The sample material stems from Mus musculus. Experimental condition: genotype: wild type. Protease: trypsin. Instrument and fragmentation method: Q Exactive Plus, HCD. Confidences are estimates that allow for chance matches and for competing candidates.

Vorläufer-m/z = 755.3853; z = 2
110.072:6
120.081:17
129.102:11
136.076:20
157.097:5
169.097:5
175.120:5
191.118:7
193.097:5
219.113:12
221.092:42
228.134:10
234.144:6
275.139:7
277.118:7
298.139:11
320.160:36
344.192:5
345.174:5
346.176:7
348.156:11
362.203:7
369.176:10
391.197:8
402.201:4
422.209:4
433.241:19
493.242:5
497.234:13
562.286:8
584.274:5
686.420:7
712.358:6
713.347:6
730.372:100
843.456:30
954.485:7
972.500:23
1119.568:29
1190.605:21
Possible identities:
1. YGVAFELPAEAQSK, probability 99%
PTMs: none; Molecular formula: C69H104N16O22; Calculated mass: 1508.7511 Da; Bonds covered: 10 of 13; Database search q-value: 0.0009; Source protein: Pyruvate dehydrogenase E1 component subunit beta, mitochondrial (Pdhb, Q9D051); Protein positions: 206-219; Observed mass: 1508.756 Da; Residues the ladder does not order: Y1-G2, P8-A9, S13-K14
Ions assigned: Imm-F (120.081), y1-H2O (129.102), Imm-Y (136.076), int GV (157.097), int PA (169.097), int AF-CO (191.118), a2 (193.097), int AF (219.113), b2 (221.092), int GVA (228.134), y2 (234.144), int FE (277.118), int PAE (298.139), b3 (320.160), y3-H2O (344.192), y3-NH3 (345.174), int AFE (348.156), y3 (362.203), int PAEA (369.176), b4 (391.197), y4 (433.241), int PAEAQ (497.234), y5 (562.286), y7-H2O (712.358), y7-NH3 (713.347), y7 (730.372), y8 (843.456), y9-H2O (954.485), y9 (972.500), y10 (1119.568), y11 (1190.605)